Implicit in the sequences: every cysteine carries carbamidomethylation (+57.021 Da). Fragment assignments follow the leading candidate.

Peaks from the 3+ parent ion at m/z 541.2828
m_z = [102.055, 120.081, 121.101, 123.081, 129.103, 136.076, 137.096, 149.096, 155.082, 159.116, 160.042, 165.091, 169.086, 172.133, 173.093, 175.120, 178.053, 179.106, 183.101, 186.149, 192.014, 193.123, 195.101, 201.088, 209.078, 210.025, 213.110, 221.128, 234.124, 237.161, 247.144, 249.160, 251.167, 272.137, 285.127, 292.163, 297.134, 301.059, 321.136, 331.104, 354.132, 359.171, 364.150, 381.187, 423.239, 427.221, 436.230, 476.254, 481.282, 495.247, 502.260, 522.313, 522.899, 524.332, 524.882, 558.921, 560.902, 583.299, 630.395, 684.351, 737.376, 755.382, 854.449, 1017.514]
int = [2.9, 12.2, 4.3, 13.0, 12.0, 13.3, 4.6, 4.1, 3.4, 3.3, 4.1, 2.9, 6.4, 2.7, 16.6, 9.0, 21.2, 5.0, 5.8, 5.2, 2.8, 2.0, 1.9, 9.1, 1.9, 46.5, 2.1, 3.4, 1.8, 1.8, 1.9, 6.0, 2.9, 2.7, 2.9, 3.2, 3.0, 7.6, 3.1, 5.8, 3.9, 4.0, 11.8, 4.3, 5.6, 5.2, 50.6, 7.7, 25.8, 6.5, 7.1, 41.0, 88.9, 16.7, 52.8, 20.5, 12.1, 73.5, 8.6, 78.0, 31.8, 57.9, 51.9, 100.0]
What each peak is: 175.120 y1 +R, 436.230 y3 +FN, 583.299 y4 +F, 684.351 y5 +T, 755.382 y6 +A, 854.449 y7 +V, 1017.514 y8 +Y, 201.088 b2 +AE, 364.150 b3 +Y, 272.137 y2-17, 737.376 y6-18, 173.093 a2, 292.163 KY internal, 102.055 E immonium, 120.081 F immonium, 136.076 Y immonium
What it could be:
  AEYIKYVATFFNR [0.99]
Modifications: none
Theoretical neutral mass: 1620.8300 Da
Matched intensity: 51%
Bond coverage: 9 of 12
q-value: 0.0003
Taxon: Chlamydomonas reinhardtii
Order not shown by the fragments: A1-E2, I4-K5, F11-N12

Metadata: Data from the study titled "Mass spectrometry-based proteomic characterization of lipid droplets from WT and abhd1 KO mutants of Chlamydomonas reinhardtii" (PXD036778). The material is from Chlamydomonas reinhardtii. Sample conditions: material: isolated lipid droplets; treatment: nitrogen starvation; genotype: abhd1-1 knockout. The digestion used trypsin. Recorded on Q Exactive HF.